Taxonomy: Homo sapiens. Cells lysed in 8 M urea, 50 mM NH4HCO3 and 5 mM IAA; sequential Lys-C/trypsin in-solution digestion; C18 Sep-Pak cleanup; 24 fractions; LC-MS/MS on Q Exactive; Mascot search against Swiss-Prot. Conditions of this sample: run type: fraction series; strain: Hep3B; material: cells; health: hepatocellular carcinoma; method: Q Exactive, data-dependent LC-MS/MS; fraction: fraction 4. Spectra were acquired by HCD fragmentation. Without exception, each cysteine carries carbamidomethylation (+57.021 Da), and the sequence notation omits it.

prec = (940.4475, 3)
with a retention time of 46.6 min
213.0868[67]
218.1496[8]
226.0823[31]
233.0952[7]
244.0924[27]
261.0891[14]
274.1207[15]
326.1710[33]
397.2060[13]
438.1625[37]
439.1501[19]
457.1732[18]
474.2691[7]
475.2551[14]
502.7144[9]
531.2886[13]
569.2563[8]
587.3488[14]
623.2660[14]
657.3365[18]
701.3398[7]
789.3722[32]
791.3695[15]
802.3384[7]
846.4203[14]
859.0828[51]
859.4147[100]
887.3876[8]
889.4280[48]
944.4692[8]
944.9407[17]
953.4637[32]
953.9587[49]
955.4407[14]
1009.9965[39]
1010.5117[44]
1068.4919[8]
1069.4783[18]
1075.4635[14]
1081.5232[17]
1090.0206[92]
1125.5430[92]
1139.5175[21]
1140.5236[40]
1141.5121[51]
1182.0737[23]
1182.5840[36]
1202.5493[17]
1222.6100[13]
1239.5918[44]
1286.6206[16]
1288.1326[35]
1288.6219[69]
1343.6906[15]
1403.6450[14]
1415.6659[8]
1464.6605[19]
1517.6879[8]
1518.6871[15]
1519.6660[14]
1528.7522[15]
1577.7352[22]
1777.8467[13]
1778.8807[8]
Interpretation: ENPDLACLQSIIFDEERSPEEQAK with an M+1 precursor (highly likely, 90%)
Modified residues: only the fixed ones
Calculated monoisotopic mass: 2817.3127 Da
Matched intensity: 66%
Bonds covered: 15 of 23
Species: Homo sapiens
Observed mass: 2818.321 Da (M+1 peak)
What each peak is:
- PD internal, 213.0868
- y2, 218.1496
- b2-H2O, 226.0823
- b2, 244.0924
- CL internal, 274.1207
- PDL internal, 326.1710
- PDLA internal, 397.2060
- b4-H2O, 438.1625
- b4-NH3, 439.1501
- y4, 475.2551
- b5, 569.2563
- b6-NH3, 623.2660
- y6, 701.3398
- y13²⁺, 789.3722
- y22³⁺, 859.0828
- y22³⁺ M+1, 859.4147
- y15²⁺, 889.4280
- y8, 944.4692
- y16-NH3²⁺, 944.9407
- y16²⁺, 953.4637
- y16²⁺ M+1, 953.9587
- y17²⁺, 1009.9965
- y18-NH3²⁺, 1081.5232
- y18²⁺, 1090.0206
- y19²⁺, 1125.5430
- y20²⁺, 1182.0737
- y20²⁺ M+1, 1182.5840
- y10, 1202.5493
- y21²⁺, 1239.5918
- y22²⁺, 1288.1326
- y12, 1464.6605
- y13, 1577.7352
- y15, 1777.8467